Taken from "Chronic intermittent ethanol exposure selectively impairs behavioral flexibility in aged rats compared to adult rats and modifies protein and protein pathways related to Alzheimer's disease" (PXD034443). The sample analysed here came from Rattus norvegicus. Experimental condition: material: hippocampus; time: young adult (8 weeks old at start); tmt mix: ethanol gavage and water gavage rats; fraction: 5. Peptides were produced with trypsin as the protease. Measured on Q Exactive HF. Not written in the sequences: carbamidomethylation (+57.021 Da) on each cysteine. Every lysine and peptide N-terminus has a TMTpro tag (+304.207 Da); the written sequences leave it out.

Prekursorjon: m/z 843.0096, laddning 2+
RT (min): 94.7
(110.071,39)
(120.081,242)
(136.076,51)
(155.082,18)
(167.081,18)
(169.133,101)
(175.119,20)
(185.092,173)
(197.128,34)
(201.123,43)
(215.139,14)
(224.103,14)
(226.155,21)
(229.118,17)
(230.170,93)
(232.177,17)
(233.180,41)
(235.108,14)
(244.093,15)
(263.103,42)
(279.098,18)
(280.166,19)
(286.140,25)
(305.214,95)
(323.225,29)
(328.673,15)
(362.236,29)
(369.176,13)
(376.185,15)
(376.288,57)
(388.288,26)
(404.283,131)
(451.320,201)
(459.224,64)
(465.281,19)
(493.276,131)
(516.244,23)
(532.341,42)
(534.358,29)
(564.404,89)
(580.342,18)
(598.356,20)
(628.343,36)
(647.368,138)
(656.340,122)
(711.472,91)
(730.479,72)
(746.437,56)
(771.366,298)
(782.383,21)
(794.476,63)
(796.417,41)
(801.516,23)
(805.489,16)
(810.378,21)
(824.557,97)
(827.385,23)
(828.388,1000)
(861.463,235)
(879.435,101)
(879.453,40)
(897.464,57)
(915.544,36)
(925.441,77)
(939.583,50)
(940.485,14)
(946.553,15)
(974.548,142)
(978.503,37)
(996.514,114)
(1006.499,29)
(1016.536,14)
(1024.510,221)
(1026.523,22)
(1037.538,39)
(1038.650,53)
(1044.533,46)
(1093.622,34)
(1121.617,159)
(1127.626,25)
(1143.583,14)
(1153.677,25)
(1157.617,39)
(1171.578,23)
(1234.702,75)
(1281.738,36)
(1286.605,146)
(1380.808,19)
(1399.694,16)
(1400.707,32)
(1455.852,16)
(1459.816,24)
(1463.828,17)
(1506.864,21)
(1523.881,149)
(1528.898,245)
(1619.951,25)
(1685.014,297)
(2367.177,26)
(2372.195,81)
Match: VQDVDLFIK (99%)
Modified residues: only the fixed ones; Precursor mass error: -0.6 ppm; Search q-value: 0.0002; Source protein: O-phosphoseryl-tRNA(Sec) selenium transferase (Sepsecs, A6IJH3); Residues: 444-452; Species: Rattus norvegicus; Measured neutral mass: 1684.005 Da
Marked peaks:
immonium F 120.081
whole tag 305.214
DLF internal 376.185
a1 376.288
b1 404.283
y1 451.320
b2 532.341
y2 564.404
b3 647.368
y3 711.472
b4 746.437
y4 824.557
b5 861.463
y5 939.583
a6 946.553
b6 974.548
y6 1038.650
a7 1093.622
b7 1121.617
y7 1153.677
b8 1234.702
y8 1281.738
parent 1685.014
Likely interfering peptide: AGFSETFLNEM[Oxidation]IAPVM[Oxidation]K, 3+, precursor 842.45. Ions: b3 580.342, y2 598.356, y4 794.476, b5 796.417, b6 897.464, b7 1044.533, b8 1157.617, b10 1400.707